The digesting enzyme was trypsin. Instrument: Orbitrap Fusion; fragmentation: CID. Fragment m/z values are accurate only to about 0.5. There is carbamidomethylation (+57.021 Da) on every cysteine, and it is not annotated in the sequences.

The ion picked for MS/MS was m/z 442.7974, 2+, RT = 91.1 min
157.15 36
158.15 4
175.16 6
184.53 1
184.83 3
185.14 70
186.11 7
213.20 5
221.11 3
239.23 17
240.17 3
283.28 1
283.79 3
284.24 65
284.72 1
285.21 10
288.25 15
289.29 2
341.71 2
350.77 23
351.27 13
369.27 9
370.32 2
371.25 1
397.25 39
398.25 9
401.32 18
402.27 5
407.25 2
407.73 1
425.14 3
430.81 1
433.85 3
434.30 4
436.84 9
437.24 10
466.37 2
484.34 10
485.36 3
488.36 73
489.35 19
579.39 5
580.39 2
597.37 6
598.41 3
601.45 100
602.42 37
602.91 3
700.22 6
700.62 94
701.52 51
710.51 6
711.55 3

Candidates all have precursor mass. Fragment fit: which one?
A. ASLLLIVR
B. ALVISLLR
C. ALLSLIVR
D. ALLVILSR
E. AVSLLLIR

The answer is B.

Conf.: 98%
Fragment matches: 157.15 a2 or y1-H2O | 175.16 y1 | 185.14 b2 | 284.24 b3 | 288.25 y2 | 350.77 y6++ | 397.25 b4 | 398.25 b4 M+1 | 401.32 y3 | 402.27 y3 M+1 | 433.85 parent-H2O++ | 466.37 b5-H2O | 484.34 b5 | 485.36 b5 M+1 | 488.36 y4 | 489.35 y4 M+1 | 579.39 b6-H2O | 580.39 b6-H2O M+1 | 597.37 b6 | 598.41 b6 M+1 | 601.45 y5 | 602.42 y5 M+1 | 700.62 y6 | 701.52 y6 M+1 | 710.51 b7 | 711.55 b7 M+1